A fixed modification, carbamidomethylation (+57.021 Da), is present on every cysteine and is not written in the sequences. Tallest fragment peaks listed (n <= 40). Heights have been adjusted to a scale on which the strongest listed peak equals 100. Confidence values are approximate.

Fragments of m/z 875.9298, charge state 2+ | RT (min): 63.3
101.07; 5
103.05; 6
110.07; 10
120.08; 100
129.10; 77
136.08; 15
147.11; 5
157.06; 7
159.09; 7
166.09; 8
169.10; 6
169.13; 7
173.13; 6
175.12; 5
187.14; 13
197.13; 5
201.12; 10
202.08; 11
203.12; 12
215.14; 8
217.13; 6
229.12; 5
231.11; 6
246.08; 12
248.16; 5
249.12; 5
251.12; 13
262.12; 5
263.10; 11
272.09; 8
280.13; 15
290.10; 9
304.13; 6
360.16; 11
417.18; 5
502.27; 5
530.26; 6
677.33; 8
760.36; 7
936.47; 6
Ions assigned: {"y1": 166.09, "y2": 280.13, "b8": 936.47, "y2-H2O": 262.12, "y2-NH3": 263.10, "a2": 251.12, "int(PFD)": 360.16, "int(PFDG)": 417.18, "int(PFDGL)": 530.26, "int(PFDGLF)": 677.33, "imm. F": 120.08}
Ranking:
1. FMKPFDGLFTISSNF (confidence 60%)

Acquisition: The biological material was derived from Macrostomum lignano. Recorded for this sample: strain: DV1. Peptides were generated by digestion with trypsin. Peptides were fragmented with HCD and the spectra were recorded on Q Exactive.